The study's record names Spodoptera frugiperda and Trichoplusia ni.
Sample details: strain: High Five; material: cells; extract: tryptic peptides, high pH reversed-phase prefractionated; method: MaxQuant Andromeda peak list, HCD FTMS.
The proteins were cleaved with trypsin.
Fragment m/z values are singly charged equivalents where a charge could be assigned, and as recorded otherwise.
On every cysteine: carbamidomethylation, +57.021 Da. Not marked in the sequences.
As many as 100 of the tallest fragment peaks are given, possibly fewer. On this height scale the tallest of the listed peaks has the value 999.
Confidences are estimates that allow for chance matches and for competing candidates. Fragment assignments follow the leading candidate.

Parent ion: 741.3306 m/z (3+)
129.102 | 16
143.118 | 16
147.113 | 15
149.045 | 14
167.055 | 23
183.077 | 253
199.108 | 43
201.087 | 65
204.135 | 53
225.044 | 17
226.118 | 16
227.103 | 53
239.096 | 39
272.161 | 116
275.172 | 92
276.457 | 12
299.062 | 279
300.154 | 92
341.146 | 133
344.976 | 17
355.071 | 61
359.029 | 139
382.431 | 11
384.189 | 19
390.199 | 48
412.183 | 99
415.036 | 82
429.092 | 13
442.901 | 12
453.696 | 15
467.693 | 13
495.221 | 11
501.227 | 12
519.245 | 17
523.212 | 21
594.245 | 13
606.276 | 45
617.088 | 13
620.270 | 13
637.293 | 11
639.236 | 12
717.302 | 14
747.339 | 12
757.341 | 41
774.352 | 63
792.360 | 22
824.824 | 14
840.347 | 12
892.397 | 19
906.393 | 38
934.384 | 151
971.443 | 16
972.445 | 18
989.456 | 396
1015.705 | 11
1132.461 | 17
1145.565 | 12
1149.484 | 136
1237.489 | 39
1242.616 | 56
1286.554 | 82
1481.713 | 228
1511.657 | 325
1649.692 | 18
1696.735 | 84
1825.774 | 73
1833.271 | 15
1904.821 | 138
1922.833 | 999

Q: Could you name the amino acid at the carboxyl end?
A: Lysine, i.e. K.

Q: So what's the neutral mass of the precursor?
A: In daltons, 2220.970, from (m/z − 1.00728) × 3.

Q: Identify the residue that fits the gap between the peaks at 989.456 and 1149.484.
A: The distance between the peaks is 160.028, which fits the residue mass of cysteine (C) with carbamidomethylation, 160.031.

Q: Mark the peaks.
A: y(1) +K = 147.11 | y(2) +G = 204.14 | y(3) +A = 275.17 | y(4) +D = 390.20 | y(5) +E = 519.25 | y(6) +S = 606.28 | y(9) +GTQ = 892.40 | y(10) +P = 989.46 | y(11) +C = 1149.48 | y(12) +H = 1286.55 | y(14) +PQ = 1511.66 | y(16) +NA = 1696.74 | y(17) +E = 1825.77 | y(18) +P = 1922.83 | b(2) +[Acetyl]-SA = 201.09 | b(3) +V = 300.15 | y(1)-H2O = 129.10 | y(5)-H2O = 501.23 | y(7)-NH3 = 717.30 | y(10)-H2O = 971.44 | y(11)-NH3 = 1132.46 | y(18)-H2O = 1904.82 | b(2)-H2O = 183.08 | a(3) = 272.16 | int. PE-CO = 199.11 | int. PQ = 226.12 | int. PE = 227.10 | int. PEN = 341.15 | int. PGTQ = 384.19 | int. PENA = 412.18 | int. PQHC = 523.21 | int. PENAPQ = 637.29 | y(10)-H2O iso1 = 972.45

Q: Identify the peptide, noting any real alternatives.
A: [Acetyl]-SAVPENAPQHCPGTQSEDAGK [very high, 99%]